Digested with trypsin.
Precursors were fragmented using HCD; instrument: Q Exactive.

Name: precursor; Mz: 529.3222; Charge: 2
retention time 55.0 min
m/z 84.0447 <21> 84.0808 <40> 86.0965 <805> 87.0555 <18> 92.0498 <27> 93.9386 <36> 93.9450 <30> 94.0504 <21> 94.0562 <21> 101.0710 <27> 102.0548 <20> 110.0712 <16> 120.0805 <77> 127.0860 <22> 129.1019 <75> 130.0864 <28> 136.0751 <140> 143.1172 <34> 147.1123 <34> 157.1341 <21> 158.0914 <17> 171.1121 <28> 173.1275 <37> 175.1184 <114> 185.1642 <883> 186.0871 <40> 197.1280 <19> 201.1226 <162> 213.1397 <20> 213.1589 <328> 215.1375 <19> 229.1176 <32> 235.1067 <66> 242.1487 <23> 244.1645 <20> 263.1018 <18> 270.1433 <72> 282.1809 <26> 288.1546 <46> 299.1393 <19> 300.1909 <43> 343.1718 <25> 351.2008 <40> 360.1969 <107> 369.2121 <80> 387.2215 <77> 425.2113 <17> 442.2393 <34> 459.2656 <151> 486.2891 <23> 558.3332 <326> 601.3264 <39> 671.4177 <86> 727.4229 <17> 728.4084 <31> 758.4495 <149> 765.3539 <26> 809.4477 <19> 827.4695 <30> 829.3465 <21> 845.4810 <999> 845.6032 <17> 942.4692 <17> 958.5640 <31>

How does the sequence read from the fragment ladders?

The neutral mass calculated from the precursor m/z 529.3222 and charge 2+ is 1056.630 Da.

Beginning at water plus a proton (19.018), read the y ions from the C-terminus:
y1 175.1184: +156.1006 = R
y3 360.1969: +185.0785 = a mass that would fit A + N, or G + Q
y4 459.2656: +99.0687 = V
y5 558.3332: +99.0676 = V
y6 671.4177: +113.0845 = L/I
y7 758.4495: +87.0318 = S
y8 845.4810: +87.0315 = S
y9 958.5640: +113.0830 = L/I
Gap between the last y ion and the whole peptide (MH+): 99.07 = V

Series: b; read from: N-terminus; start: a proton (1.007):
b2 213.1589: +212.1516 = a mass that would fit L/I + V
b3 300.1909: +87.0320 = S
b4 387.2215: +87.0306 = S

That gives VLSSLVV<185.0785>R; these steps do not settle the rest. L is written for L/I.

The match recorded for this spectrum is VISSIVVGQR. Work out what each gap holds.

- GQ: calculated 185.080, observed 185.0785
Its calculated mass is 1056.629 Da, and the precursor gives 1056.630.

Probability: 0.99
Fragment assignments: y8 = 845.4810; a2 = 185.1642; imm. L/I = 86.0965; b2 = 213.1589; y5 = 558.3332; int. IS = 201.1226; y4 = 459.2656; y7 = 758.4495; y1 = 175.1184; y3 = 360.1969; y6 = 671.4177; b4-H2O = 369.2121; b4 = 387.2215; int. ISS-H2O = 270.1433; int. ISS = 288.1546; b3 = 300.1909; int. GQ = 186.0871; int. IS-CO = 173.1275; y4-NH3 = 442.2393; y9 = 958.5640; y8-H2O = 827.4695; imm. Q = 101.0710; b3-H2O = 282.1809; y3-NH3 = 343.1718; imm. Q-NH3 = 84.0447; y1-NH3 = 158.0914